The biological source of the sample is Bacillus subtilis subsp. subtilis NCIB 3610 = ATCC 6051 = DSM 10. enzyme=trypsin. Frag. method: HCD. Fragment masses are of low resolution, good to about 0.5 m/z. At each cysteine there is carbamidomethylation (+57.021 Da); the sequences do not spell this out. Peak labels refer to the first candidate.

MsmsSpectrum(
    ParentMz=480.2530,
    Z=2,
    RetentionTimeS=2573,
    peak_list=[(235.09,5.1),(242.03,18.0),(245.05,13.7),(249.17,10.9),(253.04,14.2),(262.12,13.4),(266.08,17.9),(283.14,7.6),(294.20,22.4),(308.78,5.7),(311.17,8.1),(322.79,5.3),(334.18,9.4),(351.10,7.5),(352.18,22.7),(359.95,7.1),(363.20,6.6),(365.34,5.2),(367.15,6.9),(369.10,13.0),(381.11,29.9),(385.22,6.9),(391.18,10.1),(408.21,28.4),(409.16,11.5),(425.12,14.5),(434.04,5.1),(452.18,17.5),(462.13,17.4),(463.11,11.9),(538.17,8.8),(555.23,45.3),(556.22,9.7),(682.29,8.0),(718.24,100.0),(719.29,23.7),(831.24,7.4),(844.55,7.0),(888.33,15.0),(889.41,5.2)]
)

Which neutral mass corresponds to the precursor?
958.491 Da, found by subtracting 1.00728 from the m/z and multiplying the difference by 2.

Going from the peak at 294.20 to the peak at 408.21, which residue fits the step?
Gap 114.01: asparagine (N), residue mass 114.04.

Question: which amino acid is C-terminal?
Lysine (K).

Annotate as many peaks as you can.
294.20 is y2+ +FK, 408.21 is y3+ +N, 555.23 is y4+ +F, 718.24 is y5+ +Y, 831.24 is y6+ +I, 888.33 is y7+ +G, 242.03 is b3+ +AGI, 391.18 is y3-NH3+, 538.17 is y4-NH3+, 556.22 is y4+ isotope, 719.29 is y5+ isotope, 889.41 is y7+ isotope

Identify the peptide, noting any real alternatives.
AGIYFNFK
Match confidence: almost certain